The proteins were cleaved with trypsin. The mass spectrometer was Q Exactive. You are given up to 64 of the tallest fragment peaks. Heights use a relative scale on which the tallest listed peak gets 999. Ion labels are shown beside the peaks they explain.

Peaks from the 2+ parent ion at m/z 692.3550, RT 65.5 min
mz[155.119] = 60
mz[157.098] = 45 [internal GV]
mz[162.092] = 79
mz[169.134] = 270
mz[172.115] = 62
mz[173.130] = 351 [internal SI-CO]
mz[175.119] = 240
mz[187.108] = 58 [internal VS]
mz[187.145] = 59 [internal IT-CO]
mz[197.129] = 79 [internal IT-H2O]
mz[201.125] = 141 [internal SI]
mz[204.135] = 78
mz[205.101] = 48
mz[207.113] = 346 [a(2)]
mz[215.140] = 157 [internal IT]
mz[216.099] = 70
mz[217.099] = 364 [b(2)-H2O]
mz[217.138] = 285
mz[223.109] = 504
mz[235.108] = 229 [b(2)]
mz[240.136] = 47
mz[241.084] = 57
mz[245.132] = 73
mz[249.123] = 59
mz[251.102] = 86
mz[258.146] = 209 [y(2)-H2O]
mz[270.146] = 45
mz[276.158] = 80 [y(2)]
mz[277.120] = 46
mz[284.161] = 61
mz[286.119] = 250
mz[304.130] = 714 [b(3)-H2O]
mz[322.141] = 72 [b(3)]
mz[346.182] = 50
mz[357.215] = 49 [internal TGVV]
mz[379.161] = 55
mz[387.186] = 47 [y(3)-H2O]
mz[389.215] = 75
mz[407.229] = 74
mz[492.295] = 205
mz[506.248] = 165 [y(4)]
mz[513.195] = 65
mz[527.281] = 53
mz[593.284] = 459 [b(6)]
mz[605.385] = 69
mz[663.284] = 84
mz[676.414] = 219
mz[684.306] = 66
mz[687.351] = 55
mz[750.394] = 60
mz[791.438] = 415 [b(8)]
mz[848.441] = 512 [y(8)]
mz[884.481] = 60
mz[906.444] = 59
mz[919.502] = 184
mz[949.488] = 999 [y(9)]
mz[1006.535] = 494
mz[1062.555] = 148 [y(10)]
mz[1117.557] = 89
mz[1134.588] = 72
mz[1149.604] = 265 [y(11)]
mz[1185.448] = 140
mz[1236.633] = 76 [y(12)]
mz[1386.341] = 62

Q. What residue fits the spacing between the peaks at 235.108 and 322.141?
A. They sit 87.033 apart, and that matches serine (S) (residue mass 87.032).

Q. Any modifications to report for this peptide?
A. No modifications to list.

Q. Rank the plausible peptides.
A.
1. FSSITGVVSTEEK (confidence 0.99)

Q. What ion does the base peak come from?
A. m/z 949.488 is assigned as y(9), that is, the last 9 residues (TGVVSTEEK), charge 1+.

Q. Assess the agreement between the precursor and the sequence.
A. theoretical_mz=692.3537; error=+1.8 ppm.

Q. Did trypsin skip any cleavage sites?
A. The peptide contains none.